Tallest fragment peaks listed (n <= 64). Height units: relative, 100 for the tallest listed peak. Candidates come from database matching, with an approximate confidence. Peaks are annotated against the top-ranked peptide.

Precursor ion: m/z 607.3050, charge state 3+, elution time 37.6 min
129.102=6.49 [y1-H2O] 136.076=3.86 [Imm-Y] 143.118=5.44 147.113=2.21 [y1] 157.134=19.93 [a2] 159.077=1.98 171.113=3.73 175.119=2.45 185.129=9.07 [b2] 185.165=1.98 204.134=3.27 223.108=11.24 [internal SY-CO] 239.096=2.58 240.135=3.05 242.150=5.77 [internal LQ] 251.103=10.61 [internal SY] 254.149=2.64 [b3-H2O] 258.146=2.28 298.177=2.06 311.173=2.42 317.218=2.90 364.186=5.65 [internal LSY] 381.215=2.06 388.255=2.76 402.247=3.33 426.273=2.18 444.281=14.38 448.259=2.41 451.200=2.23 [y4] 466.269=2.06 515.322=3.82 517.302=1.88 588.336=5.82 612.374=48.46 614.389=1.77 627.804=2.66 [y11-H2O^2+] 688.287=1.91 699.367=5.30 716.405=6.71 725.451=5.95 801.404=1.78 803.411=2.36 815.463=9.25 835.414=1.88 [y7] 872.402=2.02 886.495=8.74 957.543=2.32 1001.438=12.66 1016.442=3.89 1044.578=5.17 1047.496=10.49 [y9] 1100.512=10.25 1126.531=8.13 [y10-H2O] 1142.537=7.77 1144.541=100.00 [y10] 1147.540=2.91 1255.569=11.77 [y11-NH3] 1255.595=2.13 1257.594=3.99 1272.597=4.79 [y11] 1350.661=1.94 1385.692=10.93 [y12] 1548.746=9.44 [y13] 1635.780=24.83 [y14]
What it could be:
1) ALSYLQPPDRVEC(cam)GSK (prob. 0.99)
Mods: carbamidomethylation on C13
Chemical formula: C78H126N22O26S
Monoisotopic mass: 1818.8934 Da
Protein match: Mitochondrial 54S ribosomal protein YmL8 (MRPL8, Q59RQ4)
Residues: 76-91
Protein's organism: Candida albicans
Neutral mass: 1818.893 Da

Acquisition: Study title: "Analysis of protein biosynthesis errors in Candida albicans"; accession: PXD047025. The analysed material came from Candida albicans. Recorded for this sample: strain: T0; genotype: wild type; material: cells; medium: YPD; time: exponential phase (OD 1.0-1.5). The peptides result from digestion with trypsin. MS used: Q Exactive.